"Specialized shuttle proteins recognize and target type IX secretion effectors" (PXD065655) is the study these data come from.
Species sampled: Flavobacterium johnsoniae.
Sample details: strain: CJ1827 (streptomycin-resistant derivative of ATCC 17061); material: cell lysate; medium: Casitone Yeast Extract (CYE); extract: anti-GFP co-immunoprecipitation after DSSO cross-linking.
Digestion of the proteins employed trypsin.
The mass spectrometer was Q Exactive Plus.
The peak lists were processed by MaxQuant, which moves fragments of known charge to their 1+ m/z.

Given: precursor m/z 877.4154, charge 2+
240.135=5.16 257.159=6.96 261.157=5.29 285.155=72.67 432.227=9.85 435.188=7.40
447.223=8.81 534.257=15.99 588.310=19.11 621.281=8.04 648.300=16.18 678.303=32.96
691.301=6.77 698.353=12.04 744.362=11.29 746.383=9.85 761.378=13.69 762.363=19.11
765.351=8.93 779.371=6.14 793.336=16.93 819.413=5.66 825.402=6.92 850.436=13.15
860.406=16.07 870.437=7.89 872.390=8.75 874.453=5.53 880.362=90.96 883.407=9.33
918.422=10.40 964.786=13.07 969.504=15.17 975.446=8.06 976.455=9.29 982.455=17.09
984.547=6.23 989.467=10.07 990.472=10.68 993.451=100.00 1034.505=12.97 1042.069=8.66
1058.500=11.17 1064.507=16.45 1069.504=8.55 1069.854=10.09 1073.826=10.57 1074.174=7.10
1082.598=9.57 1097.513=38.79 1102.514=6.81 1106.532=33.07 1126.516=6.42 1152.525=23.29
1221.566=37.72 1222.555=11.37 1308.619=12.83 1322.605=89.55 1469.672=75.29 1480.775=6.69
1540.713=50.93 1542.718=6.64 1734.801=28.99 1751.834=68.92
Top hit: NVAFTDILSDGSSE[+57.0215]NK
Est. probability: 0.90
Not ruled out: none found
Chemical formula: C73H116N20O30
Mass error: -0.2 ppm
Share of listed intensity explained: 58%
Backbone bonds with an ion: 13 of 15
Observed mass: 1752.816 Da
Fragment ions:
- 257.159: a3
- 261.157: y2
- 285.155: b3
- 432.227: b4
- 435.188: AFTD internal
- 447.223: y3
- 534.257: y4
- 621.281: y5
- 648.300: b6
- 678.303: y6
- 744.362: b7-NH3
- 761.378: b7
- 793.336: y7
- 874.453: b8
- 880.362: y8
- 975.446: y9-H2O
- 976.455: y9-H2O 13C
- 993.451: y9
- 1058.500: b10-H2O
- 1106.532: y10
- 1221.566: y11
- 1322.605: y12
- 1469.672: y13
- 1540.713: y14